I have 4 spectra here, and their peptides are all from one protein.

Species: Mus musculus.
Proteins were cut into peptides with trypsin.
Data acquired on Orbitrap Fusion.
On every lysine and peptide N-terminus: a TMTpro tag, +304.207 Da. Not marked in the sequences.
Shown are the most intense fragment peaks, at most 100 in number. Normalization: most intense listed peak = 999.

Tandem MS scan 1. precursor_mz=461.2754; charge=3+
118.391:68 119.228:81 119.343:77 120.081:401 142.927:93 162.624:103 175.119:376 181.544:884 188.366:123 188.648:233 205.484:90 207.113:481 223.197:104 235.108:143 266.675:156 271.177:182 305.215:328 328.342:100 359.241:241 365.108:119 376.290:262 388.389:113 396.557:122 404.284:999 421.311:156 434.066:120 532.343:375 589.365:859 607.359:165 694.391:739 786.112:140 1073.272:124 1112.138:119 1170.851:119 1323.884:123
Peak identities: y1+ = 175.119 | y3+ = 359.241 | y5+ = 607.359 | y6+ = 694.391 | b1+ = 404.284 | b2+ = 532.343 | b3+ = 589.365 | y2-NH3+ = 271.177 | a1+ = 376.290 | internal-SF-CO = 207.113 | internal-SF = 235.108 | imm F = 120.081 | cleaved tag = 305.215
Proposed sequence: VQGVSFTALR
How sure: 99%

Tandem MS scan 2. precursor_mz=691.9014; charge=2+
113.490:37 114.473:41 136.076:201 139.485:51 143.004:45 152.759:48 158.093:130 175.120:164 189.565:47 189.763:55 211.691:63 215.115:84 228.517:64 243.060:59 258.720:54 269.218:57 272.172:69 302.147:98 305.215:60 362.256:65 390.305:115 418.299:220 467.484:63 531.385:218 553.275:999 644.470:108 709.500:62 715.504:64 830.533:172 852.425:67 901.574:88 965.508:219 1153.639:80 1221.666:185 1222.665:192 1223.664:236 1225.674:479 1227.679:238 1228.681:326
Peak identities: y1+ = 175.120 | y5+ = 553.275 | y8+ = 852.425 | y9+ = 965.508 | b1+ = 418.299 | b2+ = 531.385 | b3+ = 644.470 | b4+ = 715.504 | b5+ = 830.533 | b6+ = 901.574 | y1-NH3+ = 158.093 | y2-NH3+ = 215.115 | y3-NH3+ = 302.147 | a1+ = 390.305 | imm Y = 136.076 | cleaved tag = 305.215
Proposed sequence: LLLADAYSGR
How sure: 99%

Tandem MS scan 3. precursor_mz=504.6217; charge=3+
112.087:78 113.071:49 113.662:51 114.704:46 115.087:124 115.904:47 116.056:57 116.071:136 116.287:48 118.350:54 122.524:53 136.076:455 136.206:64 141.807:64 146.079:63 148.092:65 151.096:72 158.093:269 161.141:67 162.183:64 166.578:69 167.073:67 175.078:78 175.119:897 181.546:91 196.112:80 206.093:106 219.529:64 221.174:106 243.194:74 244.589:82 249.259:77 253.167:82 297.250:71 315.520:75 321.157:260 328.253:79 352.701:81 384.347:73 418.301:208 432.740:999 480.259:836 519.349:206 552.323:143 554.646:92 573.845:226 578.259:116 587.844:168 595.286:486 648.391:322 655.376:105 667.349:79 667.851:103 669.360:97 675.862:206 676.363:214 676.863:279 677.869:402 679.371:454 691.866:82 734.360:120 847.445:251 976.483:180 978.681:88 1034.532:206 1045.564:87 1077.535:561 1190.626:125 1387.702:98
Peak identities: y1+ = 175.119 | y4+ = 480.259 | y5+ = 595.286 | y7++ = 432.740 | b1+ = 418.301 | b2+ = 519.349 | b3+ = 648.391 | b7++ = 552.323 | b8++ = 587.844 | y1-NH3+ = 158.093 | y2-NH3+ = 321.157 | y5-NH3+ = 578.259 | y6-NH3+ = 734.360 | y7-NH3+ = 847.445 | y8-NH3+ = 976.483 | y9-NH3+ = 1077.535 | imm R-NH3 = 112.087 | imm Y = 136.076
Proposed sequence: LTELRDAAYR
How sure: 99%

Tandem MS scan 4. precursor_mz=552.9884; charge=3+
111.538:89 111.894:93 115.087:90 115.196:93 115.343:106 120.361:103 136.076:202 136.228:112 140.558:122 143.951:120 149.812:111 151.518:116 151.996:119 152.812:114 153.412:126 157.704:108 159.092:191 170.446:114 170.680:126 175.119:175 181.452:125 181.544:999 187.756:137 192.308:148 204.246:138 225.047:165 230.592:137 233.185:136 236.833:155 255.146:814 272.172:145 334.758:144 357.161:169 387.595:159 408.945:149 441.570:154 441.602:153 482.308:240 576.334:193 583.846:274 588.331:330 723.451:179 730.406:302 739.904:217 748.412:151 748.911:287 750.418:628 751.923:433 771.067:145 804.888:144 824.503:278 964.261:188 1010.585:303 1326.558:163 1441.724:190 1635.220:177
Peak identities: y1+ = 175.119 | y2+ = 272.172 | y4+ = 482.308 | y7+ = 723.451 | y8+ = 824.503 | y9+ = 1010.585 | y10++ = 583.846 | b8++ = 588.331 | y2-NH3+ = 255.146 | imm W = 159.092
Proposed sequence: ADRWTAVAPLPR
How sure: 99%

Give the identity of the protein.
Kelch repeat and BTB domain-containing protein 11 (Kbtbd11, Q8BNW9).

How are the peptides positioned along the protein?
VQGVSFTALR (182-191), LLLADAYSGR (192-201), LTELRDAAYR (254-263), ADRWTAVAPLPR (438-449).

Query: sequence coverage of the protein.
Coverage 7% (42/633 residues).